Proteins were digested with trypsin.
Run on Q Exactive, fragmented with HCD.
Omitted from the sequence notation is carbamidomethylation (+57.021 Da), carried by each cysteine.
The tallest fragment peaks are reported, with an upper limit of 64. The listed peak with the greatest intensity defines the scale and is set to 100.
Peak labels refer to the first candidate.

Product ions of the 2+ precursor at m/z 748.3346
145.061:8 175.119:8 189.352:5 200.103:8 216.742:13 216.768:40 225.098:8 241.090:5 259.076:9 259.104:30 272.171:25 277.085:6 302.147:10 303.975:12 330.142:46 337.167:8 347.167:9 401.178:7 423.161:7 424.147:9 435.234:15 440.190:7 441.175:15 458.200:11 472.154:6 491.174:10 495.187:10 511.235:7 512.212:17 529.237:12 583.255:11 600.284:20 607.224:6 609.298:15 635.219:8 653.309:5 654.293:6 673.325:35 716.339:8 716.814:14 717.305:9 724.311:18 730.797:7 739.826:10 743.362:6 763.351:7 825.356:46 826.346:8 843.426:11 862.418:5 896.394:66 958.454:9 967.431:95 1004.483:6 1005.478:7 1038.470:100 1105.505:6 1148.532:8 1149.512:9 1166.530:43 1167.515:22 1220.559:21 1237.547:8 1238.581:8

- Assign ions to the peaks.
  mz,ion
145.061,b2
175.119,y1
200.103,int. AQ
241.090,b3-H2O
259.104,b3
272.171,y2
302.147,a4
330.142,b4
435.234,y3
440.190,b5-H2O
441.175,b5-NH3
458.200,b5
512.212,b6-NH3
529.237,b6
724.311,y5
739.826,precursor-NH3++
825.356,y6
896.394,y7
967.431,y8
1038.470,y9
1149.512,y10-NH3
1166.530,y10

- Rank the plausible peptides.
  {"SGNAQAAATCEYPR": "99%"}